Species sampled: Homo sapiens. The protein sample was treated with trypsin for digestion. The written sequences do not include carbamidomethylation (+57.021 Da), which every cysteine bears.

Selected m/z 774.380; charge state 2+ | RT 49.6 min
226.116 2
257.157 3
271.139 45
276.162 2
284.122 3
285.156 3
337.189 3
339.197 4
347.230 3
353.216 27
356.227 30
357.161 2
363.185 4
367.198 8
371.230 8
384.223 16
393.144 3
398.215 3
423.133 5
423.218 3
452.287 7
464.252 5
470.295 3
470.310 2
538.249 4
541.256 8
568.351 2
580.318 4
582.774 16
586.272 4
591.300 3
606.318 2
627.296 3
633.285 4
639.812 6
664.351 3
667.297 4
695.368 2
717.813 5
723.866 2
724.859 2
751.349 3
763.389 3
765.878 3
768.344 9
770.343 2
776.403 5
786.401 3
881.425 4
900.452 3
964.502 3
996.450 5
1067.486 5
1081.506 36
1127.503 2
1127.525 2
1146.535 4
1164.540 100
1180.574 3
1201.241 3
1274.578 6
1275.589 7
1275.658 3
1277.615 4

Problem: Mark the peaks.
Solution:
ion	m/z
y10	1164.54
b3	271.14
a4	356.23
y10(2+)	582.77
b4	384.22
y6	768.34
b4-NH3	367.20
y9	1067.49
b5-NH3	464.25
y8	996.45
y4	538.25
y10-H2O	1146.54
y5	667.30
y7	881.43
y11	1277.62
precursor-NH3(2+)	765.88
int PADITE	627.30
int GNL	285.16
int PAD	284.12
b8-NH3	763.39
y3	423.22

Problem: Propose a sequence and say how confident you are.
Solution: VGNLPADITEDEFK (firm, 99%)

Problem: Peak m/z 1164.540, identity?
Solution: That's y10 at m/z 1164.540, in other words the last 10 residues (PADITEDEFK), charge 1+.

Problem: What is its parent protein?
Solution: Splicing factor, proline- and glutamine-rich (SFPQ, P23246), residues 301 to 314.

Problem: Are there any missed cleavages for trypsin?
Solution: None present.